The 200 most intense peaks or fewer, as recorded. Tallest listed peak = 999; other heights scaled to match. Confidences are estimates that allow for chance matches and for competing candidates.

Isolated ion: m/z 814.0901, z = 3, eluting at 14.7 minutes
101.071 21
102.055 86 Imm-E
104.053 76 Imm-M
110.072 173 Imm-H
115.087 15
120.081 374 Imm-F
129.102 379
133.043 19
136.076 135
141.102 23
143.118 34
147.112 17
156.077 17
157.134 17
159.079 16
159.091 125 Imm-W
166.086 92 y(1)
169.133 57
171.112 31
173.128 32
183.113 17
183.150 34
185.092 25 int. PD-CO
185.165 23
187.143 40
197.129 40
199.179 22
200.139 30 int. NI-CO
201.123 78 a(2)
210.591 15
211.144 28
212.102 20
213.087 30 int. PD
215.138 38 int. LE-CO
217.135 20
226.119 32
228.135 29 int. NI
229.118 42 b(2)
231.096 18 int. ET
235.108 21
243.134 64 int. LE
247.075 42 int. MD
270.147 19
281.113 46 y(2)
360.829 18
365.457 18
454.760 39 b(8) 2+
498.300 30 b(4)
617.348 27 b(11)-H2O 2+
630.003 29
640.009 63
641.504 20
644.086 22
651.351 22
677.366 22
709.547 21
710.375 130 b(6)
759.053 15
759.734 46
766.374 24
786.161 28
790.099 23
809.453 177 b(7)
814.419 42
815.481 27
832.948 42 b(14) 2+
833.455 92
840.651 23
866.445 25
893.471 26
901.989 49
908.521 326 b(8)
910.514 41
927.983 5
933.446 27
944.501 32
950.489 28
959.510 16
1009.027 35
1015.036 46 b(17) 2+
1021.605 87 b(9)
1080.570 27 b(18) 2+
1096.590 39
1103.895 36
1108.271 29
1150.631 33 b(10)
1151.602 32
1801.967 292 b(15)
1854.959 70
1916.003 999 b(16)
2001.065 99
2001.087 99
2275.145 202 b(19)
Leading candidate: DLLRPDVVLETAWRHNIMDF (prob. 99%)
Mods: none; Elemental formula: C110H170N30O31S; Calculated monoisotopic mass: 2439.2369 Da; Precursor error: +4.7 ppm; Explained intensity: 62%; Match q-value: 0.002; Precursor neutral mass: 2439.248 Da; Stretches of unproven order: D1-L2, L3-R4, P5-D6, T11-R14

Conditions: The sample under study is from Mus musculus. The sample: extract: 80% acetonitrile supernatant, HLB solid phase extraction, reduced and alkylated peptides. The experiment did not involve protease digestion of the sample. Instrument | Q Exactive.